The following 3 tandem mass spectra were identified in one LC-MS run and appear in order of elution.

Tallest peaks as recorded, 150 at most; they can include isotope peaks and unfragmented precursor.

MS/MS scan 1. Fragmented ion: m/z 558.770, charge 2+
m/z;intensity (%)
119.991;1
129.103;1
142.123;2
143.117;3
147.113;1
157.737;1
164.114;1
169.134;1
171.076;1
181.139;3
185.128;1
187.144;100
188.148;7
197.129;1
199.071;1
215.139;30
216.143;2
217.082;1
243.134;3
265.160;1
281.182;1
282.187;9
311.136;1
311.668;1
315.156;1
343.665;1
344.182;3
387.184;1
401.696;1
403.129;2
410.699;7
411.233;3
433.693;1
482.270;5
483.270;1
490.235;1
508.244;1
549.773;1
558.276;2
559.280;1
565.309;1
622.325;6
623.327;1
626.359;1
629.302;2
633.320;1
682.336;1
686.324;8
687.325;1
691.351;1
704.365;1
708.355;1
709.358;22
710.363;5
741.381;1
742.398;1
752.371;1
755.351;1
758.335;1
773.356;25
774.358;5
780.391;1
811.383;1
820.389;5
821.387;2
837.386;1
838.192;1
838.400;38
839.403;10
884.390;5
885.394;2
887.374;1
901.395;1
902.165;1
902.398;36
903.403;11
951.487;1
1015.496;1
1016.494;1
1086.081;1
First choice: TLESGM[Oxidation]AETR[Label:13C(6)] [almost certain]
Elemental formula: C37[13C]6H75N13O19S
Order taken from the database: none
Assignments:
y(1)-NH3: 164.114
y(1): 181.139
a(2): 187.144
a(2) 13C: 188.148
b(2)-H2O: 197.129
internal ES-H2O: 199.071
b(2): 215.139
b(2) 13C: 216.143
internal ES: 217.082
internal LE: 243.134
y(2)-NH3: 265.160
y(2): 282.187
y(6)-CH4SO++: 311.668
y(5)++: 315.156
y(6)++: 343.665
b(3): 344.182
y(7)++: 387.184
y(3): 411.233
y(4): 482.270
y(4) 13C: 483.270
y(9)++: 508.244
y(6)-CH4SO: 622.325
y(6)-CH4SO 13C: 623.327
y(5): 629.302
y(6): 686.324
y(6) 13C: 687.325
y(7)-CH4SO: 709.358
y(7)-CH4SO 13C: 710.363
y(7)-H2O: 755.351
y(7): 773.356
y(7) 13C: 774.358
y(8)-CH4SO: 838.400
y(8)-CH4SO 13C: 839.403
y(8)-H2O: 884.390
y(8)-H2O 13C: 885.394
y(8): 902.398
y(8) 13C: 903.403
y(9)-CH4SO: 951.487

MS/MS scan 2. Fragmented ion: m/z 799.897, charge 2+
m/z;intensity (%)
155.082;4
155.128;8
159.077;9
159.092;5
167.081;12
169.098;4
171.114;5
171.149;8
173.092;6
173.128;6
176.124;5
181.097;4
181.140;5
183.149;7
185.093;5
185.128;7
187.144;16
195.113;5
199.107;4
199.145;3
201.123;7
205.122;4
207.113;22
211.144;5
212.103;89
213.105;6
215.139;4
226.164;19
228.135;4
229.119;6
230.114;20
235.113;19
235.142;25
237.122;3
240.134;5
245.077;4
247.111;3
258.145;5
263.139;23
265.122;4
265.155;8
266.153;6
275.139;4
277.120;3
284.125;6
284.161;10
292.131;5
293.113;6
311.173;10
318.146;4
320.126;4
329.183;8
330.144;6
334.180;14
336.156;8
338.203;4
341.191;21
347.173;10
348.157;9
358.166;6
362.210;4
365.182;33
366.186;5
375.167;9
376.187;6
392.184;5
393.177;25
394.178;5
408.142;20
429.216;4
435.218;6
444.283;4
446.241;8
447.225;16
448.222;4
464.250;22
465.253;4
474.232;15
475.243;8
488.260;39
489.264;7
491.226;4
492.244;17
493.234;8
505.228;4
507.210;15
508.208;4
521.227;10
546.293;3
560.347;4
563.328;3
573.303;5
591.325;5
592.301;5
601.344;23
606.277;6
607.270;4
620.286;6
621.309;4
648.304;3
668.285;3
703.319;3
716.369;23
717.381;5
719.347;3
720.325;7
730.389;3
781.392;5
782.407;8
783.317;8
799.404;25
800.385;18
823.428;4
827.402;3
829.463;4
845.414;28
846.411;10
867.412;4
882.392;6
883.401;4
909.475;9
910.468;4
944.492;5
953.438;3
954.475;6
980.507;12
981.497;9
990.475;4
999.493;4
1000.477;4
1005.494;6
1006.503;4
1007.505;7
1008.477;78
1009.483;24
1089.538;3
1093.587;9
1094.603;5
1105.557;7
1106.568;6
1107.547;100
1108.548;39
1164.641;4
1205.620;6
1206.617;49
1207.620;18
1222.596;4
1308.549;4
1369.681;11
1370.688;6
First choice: GTAYVVYEDIFDAK[Label:13C(6)15N(2)] [almost certain]
Elemental formula: C68[13C]6H107N13[15N]2O24
Order taken from the database: G1-T2
Assignments:
internal TA-H2O: 155.082
y(1): 155.128
b(2): 159.077
internal VV-CO: 171.149
internal TA: 173.092
internal VV: 199.145
internal DI-CO: 201.123
b(3)-H2O: 212.103
b(3)-H2O 13C: 213.105
y(2): 226.164
internal DI: 229.119
b(3): 230.114
internal ED: 245.077
internal YV: 263.139
internal YE: 293.113
internal TAY-H2O: 318.146
internal TAY: 336.156
y(3): 341.191
internal YVV: 362.210
a(4): 365.182
a(4) 13C: 366.186
b(4)-H2O: 375.167
internal DIF: 376.187
internal VYE: 392.184
b(4): 393.177
b(4) 13C: 394.178
internal YED: 408.142
internal IFDA: 447.225
a(5): 464.250
a(5) 13C: 465.253
b(5)-H2O: 474.232
y(4): 488.260
y(4) 13C: 489.264
b(5): 492.244
internal EDIF: 505.228
internal VYED: 507.210
internal YEDI: 521.227
b(6)-H2O: 573.303
y(5): 601.344
y(6): 716.369
y(7)-H2O: 827.402
y(7): 845.414
y(7) 13C: 846.411
y(8)-H2O: 990.475
y(8): 1008.477
y(8) 13C: 1009.483
y(9)-H2O: 1089.538
y(9): 1107.547
y(9) 13C: 1108.548
y(10): 1206.617
y(10) 13C: 1207.620
y(11): 1369.681
y(11) 13C: 1370.688

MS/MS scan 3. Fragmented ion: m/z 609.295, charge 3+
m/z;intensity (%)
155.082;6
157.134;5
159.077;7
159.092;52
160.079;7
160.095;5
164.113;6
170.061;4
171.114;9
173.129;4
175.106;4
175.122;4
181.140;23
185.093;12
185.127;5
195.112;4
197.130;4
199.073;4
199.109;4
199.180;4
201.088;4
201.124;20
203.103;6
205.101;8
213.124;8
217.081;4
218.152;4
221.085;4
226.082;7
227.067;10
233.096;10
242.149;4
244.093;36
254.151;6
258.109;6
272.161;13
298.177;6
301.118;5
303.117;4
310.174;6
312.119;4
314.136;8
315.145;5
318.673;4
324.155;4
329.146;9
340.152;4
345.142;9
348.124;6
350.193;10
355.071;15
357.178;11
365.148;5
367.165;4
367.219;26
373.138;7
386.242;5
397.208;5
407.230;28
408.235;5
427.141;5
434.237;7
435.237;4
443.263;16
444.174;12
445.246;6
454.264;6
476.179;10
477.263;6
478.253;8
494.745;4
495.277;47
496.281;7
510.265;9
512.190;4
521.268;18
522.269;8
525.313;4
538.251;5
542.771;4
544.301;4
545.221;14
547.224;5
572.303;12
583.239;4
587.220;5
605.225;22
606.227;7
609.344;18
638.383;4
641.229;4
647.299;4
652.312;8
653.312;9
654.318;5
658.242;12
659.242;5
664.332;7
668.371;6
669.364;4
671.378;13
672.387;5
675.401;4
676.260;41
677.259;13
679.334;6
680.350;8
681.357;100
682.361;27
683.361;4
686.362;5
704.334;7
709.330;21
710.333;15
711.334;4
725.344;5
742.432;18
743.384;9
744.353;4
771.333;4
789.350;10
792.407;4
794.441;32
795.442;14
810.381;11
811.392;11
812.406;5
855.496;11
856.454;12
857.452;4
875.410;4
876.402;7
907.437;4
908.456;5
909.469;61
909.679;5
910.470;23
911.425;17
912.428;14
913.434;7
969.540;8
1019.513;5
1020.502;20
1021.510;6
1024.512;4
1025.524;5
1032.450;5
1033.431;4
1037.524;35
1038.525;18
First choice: MTDQEAIQDLWQWR[Label:13C(6)] [almost certain]
Elemental formula: C74[13C]6H118N22O25S
Order taken from the database: M1-T2
Assignments:
internal AI-CO: 157.134
imm(W): 159.092
imm(W) 13C: 160.095
y(1)-NH3: 164.113
y(1): 181.140
internal AI: 185.127
internal TD-H2O: 199.073
internal EA: 201.088
a(2): 205.101
internal TD: 217.081
b(2): 233.096
internal IQ: 242.149
internal DQ: 244.093
internal QE: 258.109
internal WQ: 315.145
internal QEA: 329.146
internal TDQ: 345.142
b(3): 348.124
y(2)-NH3: 350.193
internal IQD: 357.178
y(2): 367.219
internal DQE: 373.138
internal DQEA: 444.174
b(4): 476.179
y(3)-NH3: 478.253
y(3): 495.277
y(3) 13C: 496.281
y(7)-H2O++: 510.265
b(5)-H2O: 587.220
b(5): 605.225
b(5) 13C: 606.227
y(4)-NH3: 664.332
b(6): 676.260
b(6) 13C: 677.259
y(4): 681.357
y(4) 13C: 682.361
y(4) 13C2: 683.361
b(7)-H2O: 771.333
b(7): 789.350
y(5): 794.441
y(5) 13C: 795.442
y(6): 909.469
y(6) 13C: 910.470
precursor++: 913.434
y(7)-H2O: 1019.513
y(7)-NH3: 1020.502
y(7)-NH3 13C: 1021.510
y(7): 1037.524
y(7) 13C: 1038.525

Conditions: Taxon: Homo sapiens. SILAC HAP1 lysates (RIPA, 500 mM NaCl, sonication) pooled 1:1:1, acetone precipitated, trypsin digested; diGly antibody or TiO2 enrichment, SCX fractionation, StageTips; nanoLC C18 55 cm, DDA top15 HCD on Orbitrap. Digestion enzyme: trypsin. Mass spectrometer Q Exactive Plus, fragmentation HCD.